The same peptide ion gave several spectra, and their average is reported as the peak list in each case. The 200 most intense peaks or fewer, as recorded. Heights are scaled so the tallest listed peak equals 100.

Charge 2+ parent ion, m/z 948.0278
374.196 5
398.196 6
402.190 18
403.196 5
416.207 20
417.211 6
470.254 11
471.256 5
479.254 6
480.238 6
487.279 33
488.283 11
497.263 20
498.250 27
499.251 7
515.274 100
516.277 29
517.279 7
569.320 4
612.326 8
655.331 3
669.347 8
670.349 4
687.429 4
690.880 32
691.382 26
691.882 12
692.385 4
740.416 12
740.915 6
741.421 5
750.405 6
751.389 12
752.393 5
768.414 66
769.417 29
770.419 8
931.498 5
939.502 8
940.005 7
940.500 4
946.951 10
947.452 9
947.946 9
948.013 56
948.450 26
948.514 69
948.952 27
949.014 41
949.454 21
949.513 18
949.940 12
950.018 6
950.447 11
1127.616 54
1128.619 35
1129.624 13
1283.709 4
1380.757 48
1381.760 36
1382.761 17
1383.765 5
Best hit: LSTNVPGVPVDESNLIIK (90%)
Mods: none; Theoretical neutral mass: 1894.0411 Da; Intensity explained: 85%
Identified fragments: 398.196: b4-H2O; 402.190: int STNV; 403.196: int STNV iso1; 416.207: b4; 417.211: b4 iso1; 487.279: a5; 488.283: a5 iso1; 497.263: b5-H2O; 498.250: b5-NH3; 499.251: b5-NH3 iso1; 515.274: b5; 516.277: b5 iso1; 517.279: b5 iso2; 612.326: b6; 669.347: b7; 670.349: b7 iso1; 687.429: y6; 690.880: y13++; 691.382: y13++ iso1; 691.882: y13++ iso2; 692.385: y13++ iso3; 740.416: y14++; 740.915: y14++ iso1; 741.421: y14++ iso2; 750.405: b8-H2O; 751.389: b8-NH3; 752.393: b8-NH3 iso1; 768.414: b8; 769.417: b8 iso1; 770.419: b8 iso2; 931.498: y8; 939.502: precursor-NH3++; 940.005: precursor-NH3++ iso1; 940.500: precursor-NH3++ iso2; 948.013: precursor++; 948.514: precursor++ iso1; 949.014: precursor++ iso2; 949.513: precursor++ iso3; 1127.616: y10; 1128.619: y10 iso1; 1129.624: y10 iso2; 1283.709: y12; 1380.757: y13; 1381.760: y13 iso1; 1382.761: y13 iso2; 1383.765: y13 iso3

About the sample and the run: In terms of species, the sample is from Zea mays. Tandem mass spectra were obtained by CID.